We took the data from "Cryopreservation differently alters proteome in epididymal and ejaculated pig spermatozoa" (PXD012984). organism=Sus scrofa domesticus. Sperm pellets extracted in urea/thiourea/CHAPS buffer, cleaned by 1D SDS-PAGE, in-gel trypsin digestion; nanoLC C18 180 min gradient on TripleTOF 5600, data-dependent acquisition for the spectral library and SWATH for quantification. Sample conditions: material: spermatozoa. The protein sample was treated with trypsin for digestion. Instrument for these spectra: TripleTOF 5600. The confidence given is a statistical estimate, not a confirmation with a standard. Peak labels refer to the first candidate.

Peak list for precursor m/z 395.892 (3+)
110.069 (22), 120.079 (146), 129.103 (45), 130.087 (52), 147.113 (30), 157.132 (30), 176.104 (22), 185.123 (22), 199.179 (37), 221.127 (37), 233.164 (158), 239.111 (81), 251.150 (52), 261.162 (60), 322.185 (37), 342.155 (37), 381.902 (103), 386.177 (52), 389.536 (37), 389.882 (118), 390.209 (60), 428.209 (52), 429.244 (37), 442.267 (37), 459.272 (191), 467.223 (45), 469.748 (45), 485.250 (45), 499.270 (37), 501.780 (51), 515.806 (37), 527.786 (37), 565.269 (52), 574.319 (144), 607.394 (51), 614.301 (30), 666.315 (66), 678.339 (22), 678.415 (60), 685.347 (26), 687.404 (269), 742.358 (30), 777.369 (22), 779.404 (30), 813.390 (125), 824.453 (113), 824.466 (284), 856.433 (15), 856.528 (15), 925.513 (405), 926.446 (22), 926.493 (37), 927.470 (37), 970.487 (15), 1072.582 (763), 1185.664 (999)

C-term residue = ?
Lysine, K.

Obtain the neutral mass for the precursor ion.
1184.654 Da; that is (m/z − 1.00728) times 3.

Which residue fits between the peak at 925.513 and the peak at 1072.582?
The two peaks differ by 147.069; this matches phenylalanine (F), residue mass 147.068.

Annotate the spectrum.
120.079 is imm F, 129.103 is y1-18, 130.087 is y1-17, 147.113 is y1, 233.164 is a2, 251.150 is internal HI, 261.162 is b2, 442.267 is y4-17, 467.223 is internal THID, 499.270 is b4, 527.786 is y9-18^2, 574.319 is y5, 687.404 is y6, 824.466 is y7, 925.513 is y8, 1072.582 is y9, 1185.664 is precursor

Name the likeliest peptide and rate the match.
LFTHIDQAIK [99%]

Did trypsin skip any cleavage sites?
It has none.

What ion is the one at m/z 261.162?
It is b2 at m/z 261.162: the first 2 residues (LF), charge 1+.